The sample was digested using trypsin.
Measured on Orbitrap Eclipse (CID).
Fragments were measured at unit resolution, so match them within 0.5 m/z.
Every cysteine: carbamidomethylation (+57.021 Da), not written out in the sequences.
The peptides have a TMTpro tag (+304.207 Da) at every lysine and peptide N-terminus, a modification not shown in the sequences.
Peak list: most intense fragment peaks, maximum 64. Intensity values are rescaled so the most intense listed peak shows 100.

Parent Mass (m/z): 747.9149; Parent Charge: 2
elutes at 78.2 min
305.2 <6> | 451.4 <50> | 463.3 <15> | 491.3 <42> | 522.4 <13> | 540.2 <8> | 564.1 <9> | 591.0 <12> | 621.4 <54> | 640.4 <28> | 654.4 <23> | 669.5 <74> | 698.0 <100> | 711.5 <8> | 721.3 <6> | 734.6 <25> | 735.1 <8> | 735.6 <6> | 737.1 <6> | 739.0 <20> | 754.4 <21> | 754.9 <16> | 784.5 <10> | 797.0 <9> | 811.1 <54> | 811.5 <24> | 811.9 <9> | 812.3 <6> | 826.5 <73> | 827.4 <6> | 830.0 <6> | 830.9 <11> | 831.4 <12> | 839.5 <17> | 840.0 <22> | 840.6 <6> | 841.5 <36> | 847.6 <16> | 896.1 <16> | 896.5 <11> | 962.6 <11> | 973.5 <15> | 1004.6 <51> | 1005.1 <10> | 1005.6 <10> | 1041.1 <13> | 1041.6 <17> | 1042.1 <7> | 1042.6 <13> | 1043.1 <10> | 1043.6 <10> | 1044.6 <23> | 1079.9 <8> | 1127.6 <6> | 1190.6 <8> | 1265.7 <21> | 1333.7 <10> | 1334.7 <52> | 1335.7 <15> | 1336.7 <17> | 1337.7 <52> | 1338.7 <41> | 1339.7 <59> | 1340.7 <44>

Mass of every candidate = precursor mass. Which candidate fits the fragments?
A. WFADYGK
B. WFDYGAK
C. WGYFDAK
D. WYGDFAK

Option: D; peptide: WYGDFAK. Match counts for b and y ions: 4 for A, 6 for B, 8 for C and 12 for D.

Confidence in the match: very strong
Interpreted peaks: y1 (451.4), a1 (463.3), b1 (491.3), y2 (522.4), b2 (654.4), y3 (669.5), b3 (711.5), precursor-H2O^2 (739.0), y4 (784.5), b4 (826.5), b4+i (827.4), y5 (841.5), b5 (973.5), y6 (1004.6), b6 (1044.6)